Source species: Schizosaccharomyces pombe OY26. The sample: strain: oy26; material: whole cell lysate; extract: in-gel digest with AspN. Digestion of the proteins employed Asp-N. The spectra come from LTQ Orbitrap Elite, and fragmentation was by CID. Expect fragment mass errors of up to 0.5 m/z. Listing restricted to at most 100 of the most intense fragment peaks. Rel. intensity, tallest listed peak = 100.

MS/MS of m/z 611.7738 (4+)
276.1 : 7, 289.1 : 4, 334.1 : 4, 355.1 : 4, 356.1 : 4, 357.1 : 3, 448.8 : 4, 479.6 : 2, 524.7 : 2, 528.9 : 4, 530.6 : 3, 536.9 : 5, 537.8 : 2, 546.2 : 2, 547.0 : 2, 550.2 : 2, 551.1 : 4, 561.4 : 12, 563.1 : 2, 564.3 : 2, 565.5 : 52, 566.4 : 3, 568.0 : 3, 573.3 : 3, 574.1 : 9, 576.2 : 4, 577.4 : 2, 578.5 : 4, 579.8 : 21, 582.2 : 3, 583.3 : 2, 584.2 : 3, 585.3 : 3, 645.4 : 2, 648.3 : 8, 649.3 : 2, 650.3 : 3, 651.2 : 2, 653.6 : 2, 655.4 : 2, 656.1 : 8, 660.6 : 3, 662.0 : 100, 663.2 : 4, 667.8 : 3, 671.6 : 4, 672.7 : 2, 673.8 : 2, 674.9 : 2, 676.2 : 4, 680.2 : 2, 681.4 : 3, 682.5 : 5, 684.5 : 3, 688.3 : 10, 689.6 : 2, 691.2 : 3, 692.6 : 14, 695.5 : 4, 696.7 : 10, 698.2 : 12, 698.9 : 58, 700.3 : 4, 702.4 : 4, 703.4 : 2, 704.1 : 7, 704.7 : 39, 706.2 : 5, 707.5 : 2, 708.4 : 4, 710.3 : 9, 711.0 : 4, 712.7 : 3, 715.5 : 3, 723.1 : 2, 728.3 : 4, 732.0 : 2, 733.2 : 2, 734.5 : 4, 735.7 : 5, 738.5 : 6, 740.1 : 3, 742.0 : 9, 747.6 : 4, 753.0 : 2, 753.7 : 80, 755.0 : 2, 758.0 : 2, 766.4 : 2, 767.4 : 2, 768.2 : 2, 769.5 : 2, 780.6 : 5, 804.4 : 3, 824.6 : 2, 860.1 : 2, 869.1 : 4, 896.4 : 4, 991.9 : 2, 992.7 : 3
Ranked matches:
1. DAFQFVEEHGEVC[Carbamidomethyl]PANWHKGS | very strong
Formula: C108H150N30O34S
Calculated mass: 2443.0651 Da
Bonds covered: 6 of 20
Source protein: Peroxiredoxin tpx1 (tpx1, O74887)
Position in protein: 157-177
Organism: Schizosaccharomyces pombe
Stretches of unproven order: D1-A2, F5-V6, E7-C13, P14-A15, N16-S21
Fragment annotation: b(3) at 334.1; y(15)+++ at 579.8; y(17)+++ at 662.0; y(18)+++ at 704.7; b(6) at 708.4; y(6)-H2O at 710.3; y(6) at 728.3; y(19)+++ at 753.7; y(8) at 896.4